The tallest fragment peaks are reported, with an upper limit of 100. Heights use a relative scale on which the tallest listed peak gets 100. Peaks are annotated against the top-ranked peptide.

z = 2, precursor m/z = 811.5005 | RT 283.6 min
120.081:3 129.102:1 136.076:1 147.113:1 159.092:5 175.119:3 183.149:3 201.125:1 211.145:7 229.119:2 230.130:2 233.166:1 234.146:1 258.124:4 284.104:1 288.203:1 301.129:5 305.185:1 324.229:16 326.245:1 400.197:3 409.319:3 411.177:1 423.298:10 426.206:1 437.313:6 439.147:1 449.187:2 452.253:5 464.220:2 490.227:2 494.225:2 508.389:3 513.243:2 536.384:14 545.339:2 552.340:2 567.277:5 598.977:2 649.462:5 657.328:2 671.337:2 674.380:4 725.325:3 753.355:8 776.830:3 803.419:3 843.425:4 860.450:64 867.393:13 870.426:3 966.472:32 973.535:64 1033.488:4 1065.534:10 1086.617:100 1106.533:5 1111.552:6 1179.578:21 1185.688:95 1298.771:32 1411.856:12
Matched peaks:
mz,ion
175.12,y1
545.34,y4
674.38,y5
860.45,y7
973.54,y8
1086.62,y9
1185.69,y10
1298.77,y11
1411.86,y12
211.15,b2
324.23,b3
437.31,b4
536.38,b5
649.46,b6
843.43,y7-17
183.15,a2
409.32,a4
508.39,a5
326.25,int(LLV)
423.30,int(PLLV)
Peptide: IPLLVILGEEELKR [almost certain]
PTMs: none; Formula: C75H132N18O21; Calculated mass: 1620.9814 Da; Precursor mass error: +3.1 ppm; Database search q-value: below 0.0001; Measured neutral mass: 1620.986 Da; Residues the ladder does not order: I1-P2, G8-E9, E11-K13
Another precursor seems to contribute: AWWNVVNWDFASK, 2+, precursor 811.89. Ions: y1 147.11, y2 234.15, b2 258.12, y3 305.19, y4 452.25, y5 567.28, y6 753.36, b7 870.43, y8 966.47, y9 1065.53, y10 1179.58

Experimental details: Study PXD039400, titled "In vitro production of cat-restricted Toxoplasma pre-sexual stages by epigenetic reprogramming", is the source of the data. Species listed for the study: Homo sapiens and Toxoplasma gondii RH. The sample: strain: RH AP2XII-1 mAID / AP2XI-2 mAID; material: infected human foreskin fibroblast cells; genotype: AP2XII-1 and AP2XI-2 conditional double knockdown (auxin-inducible degron); treatment: indole-3-acetic acid (AP2 depletion); time: 48 h; medium: DMEM with 10% fetal bovine serum. The peptides result from digestion with trypsin. Data acquired on Q Exactive HF.